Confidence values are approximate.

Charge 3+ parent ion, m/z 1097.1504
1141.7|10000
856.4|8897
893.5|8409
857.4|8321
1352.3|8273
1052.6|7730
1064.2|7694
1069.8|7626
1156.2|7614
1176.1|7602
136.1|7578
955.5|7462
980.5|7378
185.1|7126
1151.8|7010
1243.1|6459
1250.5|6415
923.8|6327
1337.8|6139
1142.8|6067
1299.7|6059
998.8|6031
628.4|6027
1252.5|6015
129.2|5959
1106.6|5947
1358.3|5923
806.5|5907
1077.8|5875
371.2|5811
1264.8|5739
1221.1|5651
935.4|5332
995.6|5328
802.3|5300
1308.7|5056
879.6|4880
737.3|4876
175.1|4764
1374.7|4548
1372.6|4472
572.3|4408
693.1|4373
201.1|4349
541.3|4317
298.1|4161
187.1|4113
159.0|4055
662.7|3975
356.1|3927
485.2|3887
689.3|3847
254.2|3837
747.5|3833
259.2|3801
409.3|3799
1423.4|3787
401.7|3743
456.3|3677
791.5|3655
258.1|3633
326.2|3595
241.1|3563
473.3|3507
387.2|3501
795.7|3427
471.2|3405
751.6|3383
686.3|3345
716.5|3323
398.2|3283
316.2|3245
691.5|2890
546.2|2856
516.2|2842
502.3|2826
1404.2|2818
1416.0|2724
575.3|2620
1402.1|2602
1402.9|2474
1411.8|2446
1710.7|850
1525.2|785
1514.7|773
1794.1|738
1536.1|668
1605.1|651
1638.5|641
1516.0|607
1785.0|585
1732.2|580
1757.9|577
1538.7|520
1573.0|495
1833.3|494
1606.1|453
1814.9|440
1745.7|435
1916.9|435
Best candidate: EGEEAAAEAEEKQ(deam)PEEDFQCIVYFWQGR (0.50); or EGEEAAAEAEEKQPEEDFQCIVYFWQGR selected as M+1 (0.35); or EGEEAAAEAEEKQPEEDFQ(deam)CIVYFWQGR (0.05)
Species: Mus musculus
Observed mass: 3288.429 Da
Assignments (best match): 136.1 is imm(Y), 159.0 is imm(W), 175.1 is y1, 187.1 is b2, 316.2 is b3, 516.2 is b5, 546.2 is y4, 856.4 is y6, 955.5 is y7, 1252.5 is y20++, 1299.7 is y10, 1352.3 is y22++, 1372.6 is b24++, 1423.4 is y24++, 1710.7 is b16-H2O, 1916.9 is y15

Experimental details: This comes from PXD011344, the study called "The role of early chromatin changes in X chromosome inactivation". The sample analysed here came from Mus musculus. Conditions of this sample: strain: TX1072 female embryonic stem cell line or derived clone; material: embryonic stem cell nuclear extract; extract: anti-FLAG immunoprecipitation, on-bead digest. Enzyme used for proteolysis: trypsin. Recorded with HCD fragmentation (instrument: Orbitrap Fusion). Low-resolution MS/MS; allow 0.5 m/z on fragment masses.